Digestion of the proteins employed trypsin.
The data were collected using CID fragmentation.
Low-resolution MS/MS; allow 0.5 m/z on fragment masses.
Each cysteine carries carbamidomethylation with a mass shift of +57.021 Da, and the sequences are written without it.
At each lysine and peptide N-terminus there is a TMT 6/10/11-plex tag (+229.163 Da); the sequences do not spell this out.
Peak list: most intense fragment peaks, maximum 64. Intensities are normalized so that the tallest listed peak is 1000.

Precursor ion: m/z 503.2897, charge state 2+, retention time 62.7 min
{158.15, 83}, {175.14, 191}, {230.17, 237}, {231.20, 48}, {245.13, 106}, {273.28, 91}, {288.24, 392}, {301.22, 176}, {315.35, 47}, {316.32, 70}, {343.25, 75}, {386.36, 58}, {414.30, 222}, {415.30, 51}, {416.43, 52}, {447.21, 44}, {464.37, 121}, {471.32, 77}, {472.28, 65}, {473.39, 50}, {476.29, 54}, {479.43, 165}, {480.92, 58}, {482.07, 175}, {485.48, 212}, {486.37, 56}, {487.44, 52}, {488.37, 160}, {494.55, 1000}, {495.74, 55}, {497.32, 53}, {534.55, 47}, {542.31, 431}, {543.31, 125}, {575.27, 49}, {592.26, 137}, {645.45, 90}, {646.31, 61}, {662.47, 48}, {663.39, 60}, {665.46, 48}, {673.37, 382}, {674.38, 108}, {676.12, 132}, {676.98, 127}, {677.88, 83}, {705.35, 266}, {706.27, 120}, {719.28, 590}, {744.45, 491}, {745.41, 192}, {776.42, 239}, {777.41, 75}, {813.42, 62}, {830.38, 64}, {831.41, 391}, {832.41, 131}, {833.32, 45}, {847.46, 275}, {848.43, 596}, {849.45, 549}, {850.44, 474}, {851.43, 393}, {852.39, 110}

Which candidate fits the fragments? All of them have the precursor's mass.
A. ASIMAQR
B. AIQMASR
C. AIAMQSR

B - AIQMASR. Count of matched b and y ions: 4 for A, 10 for B and 8 for C.

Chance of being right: 99%
Labelled peaks:
158.15 y1-NH3
175.14 y1
245.13 y2-NH3
273.28 a1
301.22 b1
386.36 a2
414.30 b2
415.30 b2 isotope
447.21 y4-NH3
494.55 parent-H2O^2+
542.31 b3
543.31 b3 isotope
575.27 y5-NH3
592.26 y5
673.37 b4
674.38 b4 isotope
705.35 y6
706.27 y6 isotope
744.45 b5
745.41 b5 isotope
813.42 b6-H2O
831.41 b6
832.41 b6 isotope